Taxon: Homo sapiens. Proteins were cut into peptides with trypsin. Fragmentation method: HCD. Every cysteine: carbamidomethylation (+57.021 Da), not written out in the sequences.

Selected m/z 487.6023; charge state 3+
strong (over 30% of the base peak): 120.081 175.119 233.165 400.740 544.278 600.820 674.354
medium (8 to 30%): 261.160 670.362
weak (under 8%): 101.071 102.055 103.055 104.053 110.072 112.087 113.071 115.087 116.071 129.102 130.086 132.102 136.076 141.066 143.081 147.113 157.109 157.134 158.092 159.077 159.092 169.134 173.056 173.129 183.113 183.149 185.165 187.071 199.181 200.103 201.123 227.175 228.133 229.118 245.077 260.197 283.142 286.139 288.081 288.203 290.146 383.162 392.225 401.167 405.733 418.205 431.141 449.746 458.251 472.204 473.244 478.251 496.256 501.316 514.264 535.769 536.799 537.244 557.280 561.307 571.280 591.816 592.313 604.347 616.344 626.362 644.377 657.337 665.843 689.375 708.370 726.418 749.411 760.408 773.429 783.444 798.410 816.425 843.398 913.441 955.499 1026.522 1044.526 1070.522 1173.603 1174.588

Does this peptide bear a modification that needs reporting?
Nope.

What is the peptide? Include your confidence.
LFLDGDILRQDR
Confidence in the match: 0.99

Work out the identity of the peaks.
{"immonium Q": 101.071, "immonium R-NH3": 112.087, "immonium F": 120.081, "y1-H2O": 157.109, "y1-NH3": 158.092, "int. DG": 173.056, "y1": 175.119, "int. IL-CO": 199.181, "int. LD-CO": 201.123, "int. IL": 227.175, "int. LD": 229.118, "a2": 233.165, "b2": 261.160, "int. LDG": 286.139, "int. DGD": 288.081, "y2": 290.146, "y6-NH3²⁺": 392.225, "y6²⁺": 400.740, "int. LDGD": 401.167, "y3": 418.205, "y7²⁺": 458.251, "y8-NH3²⁺": 478.251, "y9-NH3²⁺": 535.769, "y9²⁺": 544.278, "y4-NH3": 557.280, "y10-H2O²⁺": 591.816, "y10²⁺": 600.820, "y11-NH3²⁺": 665.843, "y5-NH3": 670.362, "y11²⁺": 674.354, "y6-NH3": 783.444, "y8-NH3": 955.499, "y9-NH3": 1070.522}